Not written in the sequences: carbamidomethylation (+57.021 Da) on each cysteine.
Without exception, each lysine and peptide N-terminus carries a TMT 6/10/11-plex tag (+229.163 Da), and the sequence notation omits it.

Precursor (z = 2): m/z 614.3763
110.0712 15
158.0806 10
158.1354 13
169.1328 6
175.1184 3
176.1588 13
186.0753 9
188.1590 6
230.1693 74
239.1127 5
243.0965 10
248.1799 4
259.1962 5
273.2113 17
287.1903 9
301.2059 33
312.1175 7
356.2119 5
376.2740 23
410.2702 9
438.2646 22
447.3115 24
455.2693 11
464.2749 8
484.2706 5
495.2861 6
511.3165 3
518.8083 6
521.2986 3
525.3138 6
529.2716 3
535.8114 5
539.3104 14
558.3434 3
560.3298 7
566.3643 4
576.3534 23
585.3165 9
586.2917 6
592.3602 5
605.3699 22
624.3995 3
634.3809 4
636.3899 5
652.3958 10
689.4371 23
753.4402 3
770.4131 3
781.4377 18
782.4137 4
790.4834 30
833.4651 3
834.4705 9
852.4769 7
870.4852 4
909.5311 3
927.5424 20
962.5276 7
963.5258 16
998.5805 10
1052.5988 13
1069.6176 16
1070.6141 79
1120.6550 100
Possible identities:
  AHTIEAK, confident, 99%
PTMs: only the fixed ones
Chemical formula: C49[13C]8H96N12[15N]2O15
Calculated monoisotopic mass: 1226.7389 Da
Mass error: -0.7 ppm
Protein: Obscurin (obscurin, I2G9D9)
Residues the ladder does not order: none
Fragment matches:
mz,ion
110.0712,H immonium
230.1693,intact tag
239.1127,internal HT
273.2113,a(1)
301.2059,b(1)
376.2740,y(1)
410.2702,a(2)
438.2646,b(2)
447.3115,y(2)
455.2693,y(6)-H2O++
464.2749,y(6)++
511.3165,a(3)
521.2986,b(3)-H2O
539.3104,b(3)
558.3434,y(3)-H2O
576.3534,y(3)
605.3699,prec-H2O++
624.3995,a(4)
634.3809,b(4)-H2O
652.3958,b(4)
689.4371,y(4)
753.4402,a(5)
781.4377,b(5)
790.4834,y(5)
834.4705,b(6)-H2O
852.4769,b(6)
909.5311,y(6)-H2O
927.5424,y(6)

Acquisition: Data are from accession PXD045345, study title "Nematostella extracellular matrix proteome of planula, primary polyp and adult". The sample is from Nematostella vectensis. Conditions of this sample: material: decellularized mesoglea (extracellular matrix). Proteolysis: trypsin. The spectra were recorded on Q Exactive.